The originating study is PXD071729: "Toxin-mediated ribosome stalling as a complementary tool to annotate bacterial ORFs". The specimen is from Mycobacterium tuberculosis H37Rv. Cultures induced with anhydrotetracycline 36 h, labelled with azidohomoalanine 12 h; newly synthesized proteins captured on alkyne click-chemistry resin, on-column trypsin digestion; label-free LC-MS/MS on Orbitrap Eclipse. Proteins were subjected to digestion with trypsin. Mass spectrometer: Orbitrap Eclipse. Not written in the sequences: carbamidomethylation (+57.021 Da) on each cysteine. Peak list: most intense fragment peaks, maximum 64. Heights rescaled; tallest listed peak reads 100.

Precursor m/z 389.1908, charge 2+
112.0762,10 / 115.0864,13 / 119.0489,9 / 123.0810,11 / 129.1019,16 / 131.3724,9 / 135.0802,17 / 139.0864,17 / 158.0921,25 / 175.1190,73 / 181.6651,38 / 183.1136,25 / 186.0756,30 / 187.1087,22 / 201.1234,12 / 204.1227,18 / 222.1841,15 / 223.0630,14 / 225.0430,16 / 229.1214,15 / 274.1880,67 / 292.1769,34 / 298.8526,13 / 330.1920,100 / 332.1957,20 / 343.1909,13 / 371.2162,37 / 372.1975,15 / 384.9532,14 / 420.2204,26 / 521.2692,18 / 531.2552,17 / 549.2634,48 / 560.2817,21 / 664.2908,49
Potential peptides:
* IDESTGR, 0.95
PTMs: none | Formula: C30H52N10O14 | Bond coverage: 4 of 6 | Stretches of unproven order: S4-G6
Peak labels:
m/z 175.1190: y1
m/z 664.2908: y6
m/z 549.2634: y5
m/z 420.2204: y4
m/z 158.0921: y1-NH3
m/z 531.2552: y5-H2O
m/z 229.1214: b2
m/z 201.1234: a2